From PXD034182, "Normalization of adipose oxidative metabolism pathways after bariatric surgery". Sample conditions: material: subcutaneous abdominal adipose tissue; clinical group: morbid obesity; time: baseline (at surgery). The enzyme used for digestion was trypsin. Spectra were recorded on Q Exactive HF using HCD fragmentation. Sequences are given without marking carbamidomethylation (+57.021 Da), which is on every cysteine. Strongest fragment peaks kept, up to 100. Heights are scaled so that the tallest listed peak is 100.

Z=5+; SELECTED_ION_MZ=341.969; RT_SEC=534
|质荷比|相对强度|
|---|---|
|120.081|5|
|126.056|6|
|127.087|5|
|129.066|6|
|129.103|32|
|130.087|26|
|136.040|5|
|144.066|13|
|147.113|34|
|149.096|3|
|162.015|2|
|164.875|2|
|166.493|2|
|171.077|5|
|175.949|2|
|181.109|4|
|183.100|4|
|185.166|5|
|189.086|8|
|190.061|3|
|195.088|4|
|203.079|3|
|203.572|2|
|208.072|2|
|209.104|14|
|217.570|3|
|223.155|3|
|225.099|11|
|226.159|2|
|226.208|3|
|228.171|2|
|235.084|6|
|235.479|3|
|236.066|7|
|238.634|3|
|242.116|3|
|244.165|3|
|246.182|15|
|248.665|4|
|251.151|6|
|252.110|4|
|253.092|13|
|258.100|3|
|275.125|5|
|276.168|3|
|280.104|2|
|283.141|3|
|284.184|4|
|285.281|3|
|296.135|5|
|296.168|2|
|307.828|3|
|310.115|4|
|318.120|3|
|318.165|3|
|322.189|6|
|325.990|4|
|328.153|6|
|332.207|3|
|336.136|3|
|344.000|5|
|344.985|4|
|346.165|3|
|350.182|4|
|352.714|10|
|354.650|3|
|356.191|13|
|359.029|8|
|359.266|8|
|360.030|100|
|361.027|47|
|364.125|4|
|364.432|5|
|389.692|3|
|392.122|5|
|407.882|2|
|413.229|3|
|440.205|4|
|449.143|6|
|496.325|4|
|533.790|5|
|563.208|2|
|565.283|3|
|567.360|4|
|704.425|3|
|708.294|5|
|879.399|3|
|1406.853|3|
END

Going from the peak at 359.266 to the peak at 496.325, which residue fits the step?
The difference is 137.059, which corresponds to histidine (H), residue mass 137.059.

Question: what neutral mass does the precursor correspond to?
The value is 1704.809 Da, the product of (m/z − 1.00728) and 5.

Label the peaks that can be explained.
147.113 is y1 | 246.182 is y2 | 359.266 is y3 | 496.325 is y4 | 248.665 is y4++ | 567.360 is y5 | 284.184 is y5++ | 704.425 is y6 | 352.714 is y6++ | 235.479 is y6+++ | 413.229 is y11+++ | 129.103 is y1-H2O | 130.087 is y1-NH3 | 228.171 is y2-H2O | 189.086 is a2 | 283.141 is GPQ internal | 310.115 is DHG internal | 322.189 is AHL internal | 346.165 is HHA internal

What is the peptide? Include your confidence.
DTDHGPQNHHAHLVK, confident

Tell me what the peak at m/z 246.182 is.
You are looking at y2 at m/z 246.182, which corresponds to the last 2 residues (VK), charge 1+.

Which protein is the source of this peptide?
Cytosolic 10-formyltetrahydrofolate dehydrogenase (ALDH1L1, O75891), residues 743 to 757.

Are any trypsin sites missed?
Count: 0.

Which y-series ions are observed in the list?
y1, y2, y3, y4, y5, y6 and y11.